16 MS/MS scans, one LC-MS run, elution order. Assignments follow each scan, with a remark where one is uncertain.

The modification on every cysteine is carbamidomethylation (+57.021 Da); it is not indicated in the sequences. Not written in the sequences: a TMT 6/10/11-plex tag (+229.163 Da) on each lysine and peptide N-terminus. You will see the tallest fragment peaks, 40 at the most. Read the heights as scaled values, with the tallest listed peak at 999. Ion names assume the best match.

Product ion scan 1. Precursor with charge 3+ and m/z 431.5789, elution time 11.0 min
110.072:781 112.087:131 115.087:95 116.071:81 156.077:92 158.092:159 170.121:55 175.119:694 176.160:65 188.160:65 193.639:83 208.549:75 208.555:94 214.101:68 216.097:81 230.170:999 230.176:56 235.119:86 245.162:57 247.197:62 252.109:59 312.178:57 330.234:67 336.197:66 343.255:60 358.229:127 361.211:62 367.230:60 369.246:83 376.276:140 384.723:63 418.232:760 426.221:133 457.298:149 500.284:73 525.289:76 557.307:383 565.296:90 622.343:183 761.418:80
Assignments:
  110.072 imm. H
  112.087 imm. R-NH3
  158.092 y_1-NH3
  175.119 y_1
  193.639 b_1²⁺
  230.170 cleaved tag
  252.109 GGH internal
  312.178 y_2
  336.197 b_4²⁺
  384.723 b_5²⁺
  426.221 y_4
  500.284 b_2-NH3
  525.289 y_5
  557.307 b_3-NH3
  622.343 y_6
Matches: {"RMGPPVGGHR": "near certain, 99%"}
Modifications: only the fixed ones
Theoretical neutral mass: 1291.7134 Da
Bonds covered: 6 of 9
Organism: Homo sapiens

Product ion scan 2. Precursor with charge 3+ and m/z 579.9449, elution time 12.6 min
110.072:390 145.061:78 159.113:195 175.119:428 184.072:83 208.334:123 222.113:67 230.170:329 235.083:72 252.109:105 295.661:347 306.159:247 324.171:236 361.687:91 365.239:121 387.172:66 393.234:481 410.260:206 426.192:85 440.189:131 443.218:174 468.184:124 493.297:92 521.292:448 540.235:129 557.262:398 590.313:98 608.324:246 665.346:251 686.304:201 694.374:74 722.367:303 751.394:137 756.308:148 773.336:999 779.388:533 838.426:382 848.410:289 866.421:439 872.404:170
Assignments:
  110.072 imm. H
  145.061 SG internal
  175.119 y_1
  222.113 y_3²⁺
  230.170 cleaved tag
  252.109 NH internal
  306.159 y_2
  365.239 a_1
  387.172 y_6²⁺
  393.234 b_1
  426.192 y_3-NH3
  443.218 y_3
  468.184 SENH internal
  493.297 a_2
  521.292 b_2
  540.235 y_4-NH3
  557.262 y_4
  590.313 b_3-H2O
  608.324 b_3
  665.346 b_4
  686.304 y_5
  694.374 a_5
  722.367 b_5
  751.394 a_6
  756.308 y_6-NH3
  773.336 y_6
  779.388 b_6
  838.426 a_7
  848.410 b_7-H2O
  866.421 b_7
  872.404 y_7
Matches: {"YQSGGGSVSENHMR": "near certain, 99%"}
Modifications: only the fixed ones
Theoretical neutral mass: 1736.8103 Da
Bonds covered: 13 of 13
Organism: Homo sapiens

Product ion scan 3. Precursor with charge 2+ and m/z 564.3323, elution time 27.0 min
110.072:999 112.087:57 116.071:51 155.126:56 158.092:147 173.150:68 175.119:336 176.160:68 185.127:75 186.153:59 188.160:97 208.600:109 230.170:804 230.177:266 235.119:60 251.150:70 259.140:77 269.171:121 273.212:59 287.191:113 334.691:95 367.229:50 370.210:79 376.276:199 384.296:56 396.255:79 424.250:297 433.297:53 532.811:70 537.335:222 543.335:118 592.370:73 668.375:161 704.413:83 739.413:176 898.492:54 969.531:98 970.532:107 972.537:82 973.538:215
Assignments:
  110.072 imm. H
  112.087 imm. R-NH3
  158.092 y_1-NH3
  175.119 y_1
  185.127 AI internal
  230.170 cleaved tag
  251.150 HL internal
  259.140 y_2-NH3
  287.191 b_1
  334.691 b_4²⁺
  370.210 b_5²⁺
  396.255 a_2
  424.250 b_2
  537.335 b_3
  668.375 b_4
  704.413 y_6
  739.413 b_5
Matches: {"GHLMAITR": "near certain, 99%"}
Modifications: only the fixed ones
Theoretical neutral mass: 1126.6484 Da
Bonds covered: 6 of 7
Organism: Homo sapiens

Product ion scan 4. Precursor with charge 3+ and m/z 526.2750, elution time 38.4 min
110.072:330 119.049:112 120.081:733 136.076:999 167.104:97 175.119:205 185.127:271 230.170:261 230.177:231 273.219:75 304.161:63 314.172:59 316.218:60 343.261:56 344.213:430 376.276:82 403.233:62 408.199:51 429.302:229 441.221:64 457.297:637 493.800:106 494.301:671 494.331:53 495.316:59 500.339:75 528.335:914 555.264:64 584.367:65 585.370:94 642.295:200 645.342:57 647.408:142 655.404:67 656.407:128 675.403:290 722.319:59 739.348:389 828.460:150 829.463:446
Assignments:
  110.072 imm. H
  120.081 imm. F
  136.076 imm. Y
  175.119 y_1
  185.127 IA internal
  230.170 cleaved tag
  304.161 y_2
  316.218 a_1
  344.213 b_1
  429.302 a_2
  441.221 y_3
  457.297 b_2
  500.339 a_3
  528.335 b_3
  555.264 y_4
  642.295 y_5
  647.408 a_4
  675.403 b_4
  722.319 y_6-NH3
  739.348 y_6
Matches: {"NIAFYPSNHER": "near certain, 99%"}
Modifications: only the fixed ones
Theoretical neutral mass: 1575.7997 Da
Bonds covered: 10 of 10
Organism: Homo sapiens

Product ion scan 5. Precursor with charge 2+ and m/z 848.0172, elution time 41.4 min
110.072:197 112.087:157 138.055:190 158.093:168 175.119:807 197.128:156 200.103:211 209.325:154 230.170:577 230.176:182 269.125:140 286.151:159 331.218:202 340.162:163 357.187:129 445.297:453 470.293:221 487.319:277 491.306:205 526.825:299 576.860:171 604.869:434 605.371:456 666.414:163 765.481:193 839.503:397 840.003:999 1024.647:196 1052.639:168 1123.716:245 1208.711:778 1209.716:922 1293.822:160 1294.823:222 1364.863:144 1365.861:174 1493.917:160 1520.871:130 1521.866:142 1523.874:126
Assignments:
  112.087 imm. R-NH3
  158.093 y_1-NH3
  175.119 y_1
  197.128 PV internal
  200.103 AQ internal
  230.170 cleaved tag
  286.151 y_2-NH3
  331.218 b_1
  357.187 y_3-NH3
  470.293 b_2-NH3
  487.319 b_2
  491.306 b_8²⁺
  526.825 b_9²⁺
  604.869 b_11²⁺
  605.371 b_11²⁺+i
  666.414 b_4-NH3
  765.481 b_5-NH3
  839.503 prec-NH3²⁺
  1024.647 a_9
  1052.639 b_9
Matches: {"TRPVVAAGAVGLAQR": "very likely, 90%"}
Modifications: only the fixed ones
Theoretical neutral mass: 1694.0154 Da
Bonds covered: 6 of 14
Organism: Homo sapiens

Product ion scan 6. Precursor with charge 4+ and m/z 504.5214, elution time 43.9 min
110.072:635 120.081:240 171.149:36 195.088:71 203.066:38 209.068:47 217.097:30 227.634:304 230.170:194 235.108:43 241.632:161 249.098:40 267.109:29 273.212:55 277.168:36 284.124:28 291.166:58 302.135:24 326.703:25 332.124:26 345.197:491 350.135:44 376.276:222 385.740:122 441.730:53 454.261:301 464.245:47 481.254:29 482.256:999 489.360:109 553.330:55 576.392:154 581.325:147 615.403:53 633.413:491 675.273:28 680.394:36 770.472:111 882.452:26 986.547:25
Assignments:
  110.072 imm. H
  120.081 imm. F
  195.088 HG internal
  203.066 SD internal
  217.097 FS-H2O internal
  230.170 cleaved tag
  235.108 FS internal
  241.632 b_2²⁺
  249.098 EH-H2O internal
  267.109 EH internal
  284.124 VSD-H2O internal
  291.166 b_3²⁺
  302.135 VSD internal
  332.124 SDF-H2O internal
  345.197 b_1
  350.135 SDF internal
  376.276 y_1
  385.740 y_5²⁺
  441.730 b_6²⁺
  454.261 a_2
  464.245 b_2-H2O
  482.256 b_2
  489.360 y_2
  553.330 a_3
  576.392 y_3
  581.325 b_3
  615.403 y_4-H2O
  633.413 y_4
  680.394 b_4
  770.472 y_5
  882.452 b_6
  986.547 y_7
Matches: {"DHVVSDFSEHGSLK": "near certain, 99%"}
Modifications: only the fixed ones
Theoretical neutral mass: 2014.0525 Da
Bonds covered: 11 of 13
Organism: Homo sapiens

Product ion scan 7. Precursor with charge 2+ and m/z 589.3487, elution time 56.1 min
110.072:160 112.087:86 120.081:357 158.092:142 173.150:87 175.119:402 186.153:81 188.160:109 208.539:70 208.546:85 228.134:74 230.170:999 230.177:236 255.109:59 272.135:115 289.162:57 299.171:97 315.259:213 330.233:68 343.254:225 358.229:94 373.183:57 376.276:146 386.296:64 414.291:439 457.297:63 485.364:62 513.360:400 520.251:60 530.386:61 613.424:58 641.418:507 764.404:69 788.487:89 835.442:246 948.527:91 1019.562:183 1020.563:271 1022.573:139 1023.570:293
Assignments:
  112.087 imm. R-NH3
  120.081 imm. F
  158.092 y_1-NH3
  175.119 y_1
  228.134 VQ internal
  230.170 cleaved tag
  272.135 y_2-NH3
  289.162 y_2
  299.171 AVQ internal
  315.259 a_1
  343.254 b_1
  373.183 y_3-NH3
  386.296 a_2
  414.291 b_2
  485.364 a_3
  513.360 b_3
  520.251 y_4-NH3
  613.424 a_4
  641.418 b_4
  764.404 y_6
  788.487 b_5
  835.442 y_7
Matches: {"LAVQFTNR": "near certain, 99%"}
Modifications: only the fixed ones
Theoretical neutral mass: 1176.6818 Da
Bonds covered: 7 of 7
Organism: Homo sapiens

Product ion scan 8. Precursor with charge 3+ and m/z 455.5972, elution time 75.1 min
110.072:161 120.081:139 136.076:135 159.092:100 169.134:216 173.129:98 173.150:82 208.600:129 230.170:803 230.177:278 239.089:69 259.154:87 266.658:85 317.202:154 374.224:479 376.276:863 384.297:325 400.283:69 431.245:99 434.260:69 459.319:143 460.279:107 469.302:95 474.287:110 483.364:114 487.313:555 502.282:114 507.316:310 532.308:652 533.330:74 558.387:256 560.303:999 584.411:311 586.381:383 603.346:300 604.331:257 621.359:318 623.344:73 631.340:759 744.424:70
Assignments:
  159.092 imm. W
  230.170 cleaved tag
  317.202 b_1
  374.224 b_2
  376.276 y_1
  507.316 y_2
  532.308 a_3
  560.303 b_3
  603.346 y_3-H2O
  604.331 y_3-NH3
  621.359 y_3
  631.340 b_4
  744.424 b_5
Matches: {"SGWALNMK": "near certain, 99%"}
Modifications: only the fixed ones
Theoretical neutral mass: 1363.7688 Da
Bonds covered: 7 of 7
Organism: Homo sapiens

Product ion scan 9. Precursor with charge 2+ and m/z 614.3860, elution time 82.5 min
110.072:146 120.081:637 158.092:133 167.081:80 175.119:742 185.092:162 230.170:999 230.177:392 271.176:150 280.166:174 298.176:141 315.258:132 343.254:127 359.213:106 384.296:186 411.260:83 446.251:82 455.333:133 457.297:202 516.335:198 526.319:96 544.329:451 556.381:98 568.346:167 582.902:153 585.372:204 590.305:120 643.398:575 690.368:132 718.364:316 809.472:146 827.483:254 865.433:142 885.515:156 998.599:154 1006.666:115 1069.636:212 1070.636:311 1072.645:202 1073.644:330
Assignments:
  158.092 y_1-NH3
  175.119 y_1
  230.170 cleaved tag
  271.176 y_2-NH3
  280.166 PSI-H2O internal
  298.176 PSI internal
  315.258 a_1
  343.254 b_1
  411.260 PSIL internal
  457.297 b_2
  516.335 a_3
  526.319 b_3-H2O
  544.329 b_3
  568.346 y_5-NH3
  585.372 y_5
  643.398 b_4
  809.472 b_6-H2O
  827.483 b_6
  885.515 y_8
Matches: {"LNSVPSILR": "near certain, 99%"}
Modifications: only the fixed ones
Theoretical neutral mass: 1226.7550 Da
Bonds covered: 6 of 8
Organism: Homo sapiens

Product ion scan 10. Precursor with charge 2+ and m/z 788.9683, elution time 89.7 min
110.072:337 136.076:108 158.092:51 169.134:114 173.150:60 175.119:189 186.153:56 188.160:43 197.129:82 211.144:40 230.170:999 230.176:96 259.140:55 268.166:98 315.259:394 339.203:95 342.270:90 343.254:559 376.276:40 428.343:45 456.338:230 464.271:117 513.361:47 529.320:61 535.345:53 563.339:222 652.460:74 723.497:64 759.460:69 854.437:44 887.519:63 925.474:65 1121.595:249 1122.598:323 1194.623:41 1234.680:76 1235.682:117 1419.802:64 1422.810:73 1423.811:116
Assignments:
  136.076 imm. Y
  158.092 y_1-NH3
  175.119 y_1
  230.170 cleaved tag
  259.140 y_2-NH3
  268.166 PVA internal
  315.259 a_1
  339.203 PVAA internal
  343.254 b_1
  428.343 a_2
  456.338 b_2
  652.460 b_4
  723.497 b_5
  854.437 y_8
  925.474 y_9
  1121.595 y_11
  1122.598 y_11+i
  1234.680 y_12
Matches: {"ILPVAASYSAVTR": "very likely, 90%"}
Modifications: only the fixed ones
Theoretical neutral mass: 1575.9187 Da
Bonds covered: 5 of 12
Organism: Homo sapiens

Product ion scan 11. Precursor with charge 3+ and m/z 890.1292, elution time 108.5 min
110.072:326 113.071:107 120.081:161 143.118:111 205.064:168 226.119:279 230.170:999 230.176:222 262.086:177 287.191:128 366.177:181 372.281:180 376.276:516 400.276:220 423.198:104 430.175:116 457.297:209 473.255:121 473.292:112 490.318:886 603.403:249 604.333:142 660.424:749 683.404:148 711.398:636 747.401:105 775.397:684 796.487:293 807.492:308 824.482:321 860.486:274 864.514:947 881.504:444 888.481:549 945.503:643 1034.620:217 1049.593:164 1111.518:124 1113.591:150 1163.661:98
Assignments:
  120.081 imm. F
  205.064 GM[Oxidation] internal
  226.119 GPA internal
  230.170 cleaved tag
  262.086 GM[Oxidation]G internal
  287.191 b_1
  372.281 a_2
  376.276 y_1
  400.276 b_2
  430.175 PAGM[Oxidation]G internal
  457.297 b_3
  473.292 y_2-NH3
  490.318 y_2
  603.403 y_3
  604.333 b_4
  660.424 y_4
  711.398 b_6-CH4SO
  747.401 a_6
  775.397 b_6
  807.492 y_5
  824.482 b_7-CH4SO
  860.486 a_7
  864.514 y_6
  881.504 b_8-CH4SO
  888.481 b_7
  945.503 b_8
  1034.620 y_8
  1049.593 b_10-CH4SO
  1113.591 b_10
  1163.661 y_9
Matches: {"GIGM[Oxidation]GNIGPAGM[Oxidation]GMEGIGFGINK": "toss-up, 55%", "GIGM[Oxidation]GNIGPAGMGM[Oxidation]EGIGFGINK": "toss-up, 45%"}
Organism: Homo sapiens

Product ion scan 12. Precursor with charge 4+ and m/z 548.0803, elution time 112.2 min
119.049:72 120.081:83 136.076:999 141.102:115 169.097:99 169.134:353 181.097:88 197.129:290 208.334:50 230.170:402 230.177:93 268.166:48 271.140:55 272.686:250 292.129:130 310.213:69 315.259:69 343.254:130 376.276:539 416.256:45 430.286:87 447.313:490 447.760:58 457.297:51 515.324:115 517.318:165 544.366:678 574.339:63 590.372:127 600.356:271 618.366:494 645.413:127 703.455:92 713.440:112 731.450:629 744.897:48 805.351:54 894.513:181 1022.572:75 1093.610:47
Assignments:
  136.076 imm. Y
  141.102 AP-CO internal
  169.097 AP internal
  169.134 PV-CO internal
  197.129 PV internal
  230.170 cleaved tag
  268.166 APV internal
  271.140 QAA internal
  272.686 y_3²⁺
  292.129 YQ internal
  310.213 PVL internal
  315.259 a_1
  343.254 b_1
  376.276 y_1
  430.286 b_2
  447.313 y_2
  517.318 b_3
  544.366 y_3
  590.372 a_4
  600.356 b_4-H2O
  618.366 b_4
  645.413 y_4
  703.455 a_5
  713.440 b_5-H2O
  731.450 b_5
  894.513 b_6
  1022.572 b_7
  1093.610 b_8
Matches: {"ISSTLYQAAAPVLTPAK": "near certain, 99%"}
Modifications: only the fixed ones
Theoretical neutral mass: 2188.2873 Da
Bonds covered: 12 of 16
Organism: Homo sapiens

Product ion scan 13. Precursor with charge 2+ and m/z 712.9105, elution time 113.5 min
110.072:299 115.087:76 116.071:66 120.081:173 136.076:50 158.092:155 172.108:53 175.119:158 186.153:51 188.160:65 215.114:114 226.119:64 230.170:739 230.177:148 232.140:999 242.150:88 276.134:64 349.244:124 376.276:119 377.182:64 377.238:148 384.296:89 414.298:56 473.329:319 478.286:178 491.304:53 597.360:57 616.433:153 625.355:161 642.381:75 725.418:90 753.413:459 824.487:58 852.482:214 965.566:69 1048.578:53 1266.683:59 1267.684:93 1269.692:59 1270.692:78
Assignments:
  120.081 imm. F
  158.092 y_1-NH3
  175.119 y_1
  215.114 y_2-NH3
  230.170 cleaved tag
  232.140 y_2
  276.134 FQ internal
  349.244 a_1
  377.182 TFQ internal
  377.238 b_1
  478.286 b_2
  597.360 a_3
  625.355 b_3
  725.418 a_4
  753.413 b_4
  824.487 a_5
  852.482 b_5
  965.566 b_6
  1048.578 y_9
Matches: {"FTFQVIIDGR": "near certain, 99%"}
Modifications: only the fixed ones
Theoretical neutral mass: 1423.8026 Da
Bonds covered: 8 of 9
Organism: Homo sapiens

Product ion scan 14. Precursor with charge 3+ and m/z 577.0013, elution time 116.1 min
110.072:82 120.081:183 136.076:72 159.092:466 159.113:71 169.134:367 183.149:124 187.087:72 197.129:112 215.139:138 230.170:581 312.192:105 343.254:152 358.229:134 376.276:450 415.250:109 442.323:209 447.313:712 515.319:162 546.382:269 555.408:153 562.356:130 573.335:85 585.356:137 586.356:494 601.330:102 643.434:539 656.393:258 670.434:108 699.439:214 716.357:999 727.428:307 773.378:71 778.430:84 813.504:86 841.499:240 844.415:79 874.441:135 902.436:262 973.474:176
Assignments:
  159.092 imm. W
  169.134 PV-CO internal
  197.129 PV internal
  230.170 cleaved tag
  358.229 b_1
  376.276 y_1
  415.250 b_2
  447.313 y_2
  546.382 y_3
  573.335 a_3
  601.330 b_3
  643.434 y_4
  716.357 b_4
  874.441 a_5
  902.436 b_5
  973.474 b_6
Matches: {"QGWDWALPVAK": "near certain, 99%"}
Modifications: only the fixed ones
Theoretical neutral mass: 1727.9765 Da
Bonds covered: 10 of 10
Organism: Homo sapiens

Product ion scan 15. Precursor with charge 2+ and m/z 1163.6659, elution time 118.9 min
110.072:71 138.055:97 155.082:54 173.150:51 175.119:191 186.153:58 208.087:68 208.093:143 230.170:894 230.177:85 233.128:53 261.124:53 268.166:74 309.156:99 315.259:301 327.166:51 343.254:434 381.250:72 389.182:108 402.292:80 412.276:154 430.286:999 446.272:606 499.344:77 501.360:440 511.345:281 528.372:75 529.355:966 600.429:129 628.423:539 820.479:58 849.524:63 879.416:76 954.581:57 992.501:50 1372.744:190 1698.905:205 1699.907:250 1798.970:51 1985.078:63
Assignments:
  155.082 PG internal
  175.119 y_1
  230.170 cleaved tag
  268.166 PGL internal
  309.156 PTQ-H2O internal
  315.259 a_1
  327.166 PTQ internal
  343.254 b_1
  381.250 PGLL internal
  402.292 a_2
  412.276 b_2-H2O
  430.286 b_2
  446.272 y_4
  501.360 a_3
  511.345 b_3-H2O
  529.355 b_3
  600.429 a_4
  628.423 b_4
  879.416 y_9
  954.581 b_7
  992.501 y_10
  1372.744 y_14
  1698.905 y_17
  1699.907 y_17+i
Matches: {"ISVVPTQPGLLLSSSGDGTLR": "very likely, 90%"}
Modifications: only the fixed ones
Theoretical neutral mass: 2325.3107 Da
Bonds covered: 9 of 20
Organism: Homo sapiens

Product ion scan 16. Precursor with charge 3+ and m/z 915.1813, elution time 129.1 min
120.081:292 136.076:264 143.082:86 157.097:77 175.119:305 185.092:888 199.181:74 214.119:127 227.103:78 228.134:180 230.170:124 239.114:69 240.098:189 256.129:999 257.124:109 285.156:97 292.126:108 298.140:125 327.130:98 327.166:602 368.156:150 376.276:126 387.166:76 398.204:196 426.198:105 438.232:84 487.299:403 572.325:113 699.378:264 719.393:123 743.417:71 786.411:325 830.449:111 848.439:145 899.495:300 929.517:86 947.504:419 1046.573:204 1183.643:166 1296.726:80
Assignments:
  120.081 imm. F
  175.119 y_1
  230.170 cleaved tag
  572.325 b_3
  719.393 b_4
  743.417 y_7
  830.449 y_8
  929.517 y_9
  947.504 b_6
  1046.573 b_7
Matches: {"NEVFLDVIESVNLLVSANGNVLR": "very likely, 90%"}
Modifications: only the fixed ones
Theoretical neutral mass: 2742.5119 Da
Bonds covered: 8 of 22
Organism: Homo sapiens

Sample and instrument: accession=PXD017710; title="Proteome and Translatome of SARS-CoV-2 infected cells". The sample derives from Homo sapiens. Recorded for this sample: run type: fraction series; material: cells; fraction: 7. The peptides come from proteins digested with trypsin. Fragment spectra were generated by HCD and measured on Q Exactive HF.